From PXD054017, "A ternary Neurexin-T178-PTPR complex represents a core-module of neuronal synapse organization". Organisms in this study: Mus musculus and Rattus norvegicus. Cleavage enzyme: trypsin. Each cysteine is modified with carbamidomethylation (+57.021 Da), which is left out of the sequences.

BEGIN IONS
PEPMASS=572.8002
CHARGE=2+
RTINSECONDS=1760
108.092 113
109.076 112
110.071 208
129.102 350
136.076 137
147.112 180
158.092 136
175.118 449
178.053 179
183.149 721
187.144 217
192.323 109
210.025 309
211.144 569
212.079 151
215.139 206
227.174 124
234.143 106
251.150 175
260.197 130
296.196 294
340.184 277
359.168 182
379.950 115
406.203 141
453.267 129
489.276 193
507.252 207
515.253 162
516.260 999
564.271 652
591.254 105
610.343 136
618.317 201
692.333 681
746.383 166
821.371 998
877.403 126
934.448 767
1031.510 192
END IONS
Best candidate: LPLEQGTGSSR (secure, 99%)
Mods: none
Molecular formula: C47H81N15O18
Mass error: -2.2 ppm
Share of listed intensity explained: 61%
Backbone bonds with an ion: 8 of 10
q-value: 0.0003
Neutral mass: 1143.586 Da
Assignments: y1-NH3 (158.092); y1 (175.118); a2 (183.149); b2 (211.144); int. PLE (340.184); y4 (406.203); b4 (453.267); y5 (507.252); y10 2+ (516.260); y6 (564.271); y7 (692.333); y8 (821.371); y9 (934.448); y10 (1031.510)